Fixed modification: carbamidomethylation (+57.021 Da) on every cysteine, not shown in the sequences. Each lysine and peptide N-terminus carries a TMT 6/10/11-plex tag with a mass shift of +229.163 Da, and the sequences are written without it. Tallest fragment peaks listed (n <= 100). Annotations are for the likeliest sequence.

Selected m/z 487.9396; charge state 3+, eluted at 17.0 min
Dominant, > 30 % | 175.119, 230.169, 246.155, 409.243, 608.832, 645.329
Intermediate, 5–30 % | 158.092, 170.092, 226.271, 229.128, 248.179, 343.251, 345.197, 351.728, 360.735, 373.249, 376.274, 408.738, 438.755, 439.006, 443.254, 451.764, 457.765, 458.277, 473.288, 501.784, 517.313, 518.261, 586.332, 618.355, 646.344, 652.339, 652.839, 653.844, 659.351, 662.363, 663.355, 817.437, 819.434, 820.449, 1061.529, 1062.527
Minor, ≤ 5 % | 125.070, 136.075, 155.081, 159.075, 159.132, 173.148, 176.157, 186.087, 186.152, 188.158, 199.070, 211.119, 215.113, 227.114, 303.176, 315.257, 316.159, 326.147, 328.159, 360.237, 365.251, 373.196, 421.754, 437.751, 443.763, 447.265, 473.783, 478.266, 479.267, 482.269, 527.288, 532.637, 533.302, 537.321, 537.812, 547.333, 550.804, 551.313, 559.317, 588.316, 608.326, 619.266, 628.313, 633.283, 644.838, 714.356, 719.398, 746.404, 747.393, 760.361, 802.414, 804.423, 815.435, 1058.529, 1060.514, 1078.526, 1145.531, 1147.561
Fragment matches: y1 +R at 175.119; y2 +A at 246.155; y5 +QVD at 588.316; y6 +G at 645.329; y7 +D at 760.361; y8++ +K at 559.317; b1 +D at 345.197; b2++ +K at 351.728; b3++ +D at 409.243; b4++ +G at 437.751; b5++ +Q at 501.784; b6++ +V at 551.313; b7++ +D at 608.832; y1-NH3 at 158.092; y2-NH3 at 229.128; y8-NH3++ at 550.804; precursor-NH3+++ at 482.269; int(GQ) at 186.087; int(KD) at 473.288; cleaved tag at 230.169
Best match: DKDGQVDAR (prob. 99%)
Calculated monoisotopic mass: 1460.7989 Da | Precursor mass error: -1.3 ppm | Explained intensity: 50% | From protein: MYND-type zinc finger-containing chromatin reader ZMYND8 (ZMYND8, Q9ULU4) | Organism: Homo sapiens | Neutral mass: 1460.797 Da

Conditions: This sample is of Homo sapiens origin. Sample conditions: strain: SaOS-2; material: osteosarcoma cells; tmt mix: MST4 overexpression and empty vector control, three replicates each. Digestion was done with trypsin. Fragmentation was carried out by HCD, with Orbitrap Fusion as the instrument.